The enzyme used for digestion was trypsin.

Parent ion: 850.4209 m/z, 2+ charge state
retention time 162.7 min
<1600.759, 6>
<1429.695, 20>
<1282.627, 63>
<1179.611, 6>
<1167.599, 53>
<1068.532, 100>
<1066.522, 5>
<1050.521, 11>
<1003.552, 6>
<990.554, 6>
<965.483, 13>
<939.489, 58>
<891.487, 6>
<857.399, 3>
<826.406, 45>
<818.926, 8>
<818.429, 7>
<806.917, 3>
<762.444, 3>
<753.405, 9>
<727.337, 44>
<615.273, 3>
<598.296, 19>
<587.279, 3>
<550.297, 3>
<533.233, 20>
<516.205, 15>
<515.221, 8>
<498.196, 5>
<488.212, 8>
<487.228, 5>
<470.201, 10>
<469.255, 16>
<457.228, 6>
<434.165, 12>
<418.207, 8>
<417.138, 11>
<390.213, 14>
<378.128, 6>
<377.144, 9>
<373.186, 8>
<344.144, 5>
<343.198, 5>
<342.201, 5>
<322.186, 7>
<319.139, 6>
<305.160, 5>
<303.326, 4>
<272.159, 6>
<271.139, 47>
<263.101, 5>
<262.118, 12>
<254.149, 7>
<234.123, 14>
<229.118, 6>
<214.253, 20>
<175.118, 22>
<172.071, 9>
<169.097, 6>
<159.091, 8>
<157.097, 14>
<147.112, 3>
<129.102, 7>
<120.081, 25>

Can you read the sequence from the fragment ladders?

Converting the precursor at m/z 850.4209 (2+) to neutral mass gives 1698.827 Da.

y-ion ladder, read starting at the C-terminus, from H2O plus a proton (19.018):
y1 175.118: +156.100 = R
y2 322.186: +147.068 = F
y3 469.255: +147.069 = F
y4 598.296: +129.041 = E
y5 727.337: +129.041 = E
y6 826.406: +99.069 = V
y7 939.489: +113.083 = L/I
y8 1068.532: +129.043 = E
y9 1167.599: +99.067 = V
y10 1282.627: +115.028 = D
y11 1429.695: +147.068 = F
y13 1600.759: +171.064 = a gap consistent with G + N
MH+ exceeds the last y ion by 99.08, corresponding to V

b ladder, starting at 1.007 for a proton, read from the N-terminus:
b(n) 157.097: +156.090 = a gap consistent with R, or G + V
b(n) 271.139: +114.042 = N
b(n) 418.207: +147.068 = F
b(n) 533.233: +115.026 = D

Between the cleavages of b 157.097 and y 1600.759, by the precursor mass: 57.01 = G

So the match is VGNFDVELVEEFFR, and its mass works out to 1698.825 Da. The mass differences alone cannot distinguish L from I.

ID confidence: 99%
Assigned peaks: 120.081 immonium F; 129.102 a2; 157.097 b2; 172.071 internal GN; 175.118 y1; 229.118 internal VE; 234.123 internal NF-CO; 262.118 internal NF; 263.101 internal FD; 271.139 b3; 305.160 y2-NH3; 319.139 internal GNF; 322.186 y2; 342.201 internal VEL; 344.144 internal DVE; 377.144 internal NFD; 390.213 a4; 418.207 b4; 434.165 internal GNFD; 457.228 internal DVEL; 469.255 y3; 515.221 b5-H2O; 516.205 b5-NH3; 533.233 b5; 598.296 y4; 615.273 b6-NH3; 727.337 y5; 826.406 y6; 857.399 b8-NH3; 939.489 y7; 1050.521 y8-H2O; 1068.532 y8; 1167.599 y9; 1282.627 y10; 1429.695 y11; 1600.759 y13